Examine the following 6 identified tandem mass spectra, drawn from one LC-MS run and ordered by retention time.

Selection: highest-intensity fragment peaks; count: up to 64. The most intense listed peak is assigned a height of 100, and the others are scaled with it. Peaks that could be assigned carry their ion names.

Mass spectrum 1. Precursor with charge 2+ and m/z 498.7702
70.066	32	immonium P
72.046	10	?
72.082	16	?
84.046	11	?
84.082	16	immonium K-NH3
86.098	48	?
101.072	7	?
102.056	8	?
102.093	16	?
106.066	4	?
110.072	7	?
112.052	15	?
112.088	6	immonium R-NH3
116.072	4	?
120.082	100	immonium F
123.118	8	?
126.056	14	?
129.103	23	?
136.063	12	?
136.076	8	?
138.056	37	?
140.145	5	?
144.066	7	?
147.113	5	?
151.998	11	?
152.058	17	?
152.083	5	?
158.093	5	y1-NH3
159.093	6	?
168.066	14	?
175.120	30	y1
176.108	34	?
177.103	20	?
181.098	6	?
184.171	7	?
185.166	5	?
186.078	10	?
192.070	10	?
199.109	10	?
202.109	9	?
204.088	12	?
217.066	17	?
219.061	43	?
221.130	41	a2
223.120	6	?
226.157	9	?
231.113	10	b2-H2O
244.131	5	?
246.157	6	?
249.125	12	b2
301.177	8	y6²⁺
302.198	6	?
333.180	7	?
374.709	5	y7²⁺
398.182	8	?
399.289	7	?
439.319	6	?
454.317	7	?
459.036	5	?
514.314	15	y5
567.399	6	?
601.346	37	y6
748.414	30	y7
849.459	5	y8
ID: FTFSGGPKR
Reliability: 85%
Mods: none
Monoisotopic mass: 995.5189 Da
Intensity explained: 38%

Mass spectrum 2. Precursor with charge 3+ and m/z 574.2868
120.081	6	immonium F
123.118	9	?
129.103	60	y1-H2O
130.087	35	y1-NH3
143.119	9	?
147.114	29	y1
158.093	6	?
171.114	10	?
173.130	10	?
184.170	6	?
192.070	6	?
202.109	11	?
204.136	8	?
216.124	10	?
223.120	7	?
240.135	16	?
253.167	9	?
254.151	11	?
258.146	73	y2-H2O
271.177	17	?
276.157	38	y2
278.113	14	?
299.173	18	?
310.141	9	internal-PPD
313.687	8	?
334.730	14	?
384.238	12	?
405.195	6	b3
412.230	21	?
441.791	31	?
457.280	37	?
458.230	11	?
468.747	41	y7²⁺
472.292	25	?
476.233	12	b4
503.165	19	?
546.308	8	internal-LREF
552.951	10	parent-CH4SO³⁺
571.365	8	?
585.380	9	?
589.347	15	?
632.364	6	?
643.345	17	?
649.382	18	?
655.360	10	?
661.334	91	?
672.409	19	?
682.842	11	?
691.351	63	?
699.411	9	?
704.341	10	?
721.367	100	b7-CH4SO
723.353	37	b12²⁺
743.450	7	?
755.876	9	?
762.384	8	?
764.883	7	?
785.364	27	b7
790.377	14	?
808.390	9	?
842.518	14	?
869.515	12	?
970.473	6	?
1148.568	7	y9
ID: RM[Oxidation]TAPPDLREFDEK
Reliability: 90%
Mods: oxidation on M2
Monoisotopic mass: 1719.8250 Da
Intensity explained: 41%

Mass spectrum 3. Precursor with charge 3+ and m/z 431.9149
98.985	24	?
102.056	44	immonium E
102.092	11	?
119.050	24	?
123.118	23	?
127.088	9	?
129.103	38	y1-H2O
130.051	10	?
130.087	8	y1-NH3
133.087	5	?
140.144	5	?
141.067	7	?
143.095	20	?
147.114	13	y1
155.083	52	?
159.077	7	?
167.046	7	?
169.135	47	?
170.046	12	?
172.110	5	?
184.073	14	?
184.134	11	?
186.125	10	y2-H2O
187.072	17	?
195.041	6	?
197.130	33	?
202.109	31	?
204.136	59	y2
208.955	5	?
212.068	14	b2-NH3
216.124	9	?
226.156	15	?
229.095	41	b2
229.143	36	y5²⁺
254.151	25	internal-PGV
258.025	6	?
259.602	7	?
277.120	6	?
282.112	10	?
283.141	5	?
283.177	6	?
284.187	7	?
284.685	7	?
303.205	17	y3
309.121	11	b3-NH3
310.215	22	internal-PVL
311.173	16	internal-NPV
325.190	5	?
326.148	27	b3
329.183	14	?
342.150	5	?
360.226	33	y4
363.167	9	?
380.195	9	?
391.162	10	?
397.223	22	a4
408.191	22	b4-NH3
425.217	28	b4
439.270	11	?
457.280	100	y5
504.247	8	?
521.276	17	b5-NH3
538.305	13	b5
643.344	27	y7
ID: NNPVLIGEPGVGK
Reliability: 99%
Mods: none
Monoisotopic mass: 1292.7089 Da
Intensity explained: 54%

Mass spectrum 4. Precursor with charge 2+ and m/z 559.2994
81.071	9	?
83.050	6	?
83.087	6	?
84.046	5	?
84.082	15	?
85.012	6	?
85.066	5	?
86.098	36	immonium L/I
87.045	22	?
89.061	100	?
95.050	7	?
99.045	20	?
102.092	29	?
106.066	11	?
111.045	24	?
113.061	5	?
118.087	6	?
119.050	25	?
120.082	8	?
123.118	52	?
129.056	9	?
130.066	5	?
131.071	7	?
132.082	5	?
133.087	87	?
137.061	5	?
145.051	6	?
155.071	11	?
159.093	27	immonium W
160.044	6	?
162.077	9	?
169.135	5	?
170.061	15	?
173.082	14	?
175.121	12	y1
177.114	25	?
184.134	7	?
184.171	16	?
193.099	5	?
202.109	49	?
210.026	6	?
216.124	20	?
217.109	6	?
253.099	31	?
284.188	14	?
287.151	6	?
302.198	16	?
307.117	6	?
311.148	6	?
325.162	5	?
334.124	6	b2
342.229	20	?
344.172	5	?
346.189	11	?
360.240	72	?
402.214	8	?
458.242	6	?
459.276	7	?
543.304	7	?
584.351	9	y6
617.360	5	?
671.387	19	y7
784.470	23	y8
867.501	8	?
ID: WM[Oxidation]LSGPVGVR
Reliability: 90%
Mods: oxidation on M2
Monoisotopic mass: 1116.5750 Da
Intensity explained: 13%

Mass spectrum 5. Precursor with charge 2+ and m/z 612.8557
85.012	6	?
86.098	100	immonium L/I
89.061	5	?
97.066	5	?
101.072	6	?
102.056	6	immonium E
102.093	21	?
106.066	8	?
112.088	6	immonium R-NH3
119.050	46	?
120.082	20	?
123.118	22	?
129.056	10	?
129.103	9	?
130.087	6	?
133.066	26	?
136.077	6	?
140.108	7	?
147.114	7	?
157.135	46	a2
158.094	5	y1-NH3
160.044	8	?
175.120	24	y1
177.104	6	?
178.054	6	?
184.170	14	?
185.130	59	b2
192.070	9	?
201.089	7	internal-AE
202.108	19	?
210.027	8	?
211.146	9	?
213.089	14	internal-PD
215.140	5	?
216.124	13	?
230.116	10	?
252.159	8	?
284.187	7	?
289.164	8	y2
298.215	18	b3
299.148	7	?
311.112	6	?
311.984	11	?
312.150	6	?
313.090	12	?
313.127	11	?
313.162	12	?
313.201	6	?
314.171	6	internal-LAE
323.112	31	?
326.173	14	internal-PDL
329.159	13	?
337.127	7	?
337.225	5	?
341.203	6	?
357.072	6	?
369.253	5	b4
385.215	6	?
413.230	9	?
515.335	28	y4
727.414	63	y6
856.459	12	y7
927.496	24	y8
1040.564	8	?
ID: ALLAEPDLINR
Reliability: 99%
Mods: none
Monoisotopic mass: 1223.6874 Da
Intensity explained: 47%

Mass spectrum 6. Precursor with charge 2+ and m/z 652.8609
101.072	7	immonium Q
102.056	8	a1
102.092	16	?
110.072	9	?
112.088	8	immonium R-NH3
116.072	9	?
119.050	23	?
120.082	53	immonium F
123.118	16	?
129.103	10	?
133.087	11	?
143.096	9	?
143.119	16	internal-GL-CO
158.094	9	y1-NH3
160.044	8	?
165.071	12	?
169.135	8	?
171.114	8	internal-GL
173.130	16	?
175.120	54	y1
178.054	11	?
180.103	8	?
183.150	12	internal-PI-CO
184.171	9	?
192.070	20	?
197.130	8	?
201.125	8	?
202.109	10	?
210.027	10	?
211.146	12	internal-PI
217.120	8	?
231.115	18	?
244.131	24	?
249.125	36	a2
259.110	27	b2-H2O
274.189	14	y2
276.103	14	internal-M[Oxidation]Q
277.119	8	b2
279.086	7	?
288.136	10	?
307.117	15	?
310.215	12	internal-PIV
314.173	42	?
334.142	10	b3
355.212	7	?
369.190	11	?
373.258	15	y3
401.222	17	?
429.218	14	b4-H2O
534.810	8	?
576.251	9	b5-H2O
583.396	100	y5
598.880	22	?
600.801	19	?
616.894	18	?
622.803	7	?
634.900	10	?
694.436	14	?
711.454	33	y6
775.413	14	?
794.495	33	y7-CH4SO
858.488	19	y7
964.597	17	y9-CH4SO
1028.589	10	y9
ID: EFGLM[Oxidation]QPIVVR
Reliability: 99%
Mods: oxidation on M5
Monoisotopic mass: 1303.6958 Da
Intensity explained: 53%

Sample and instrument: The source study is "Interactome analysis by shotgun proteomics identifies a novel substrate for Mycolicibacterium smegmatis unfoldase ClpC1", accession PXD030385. Origin (species): Mycolicibacterium smegmatis MC2 155. Sample conditions: strain: MC2155; treatment: anti-FLAG co-immunoprecipitation. enzyme=trypsin. MS instrument: Q Exactive.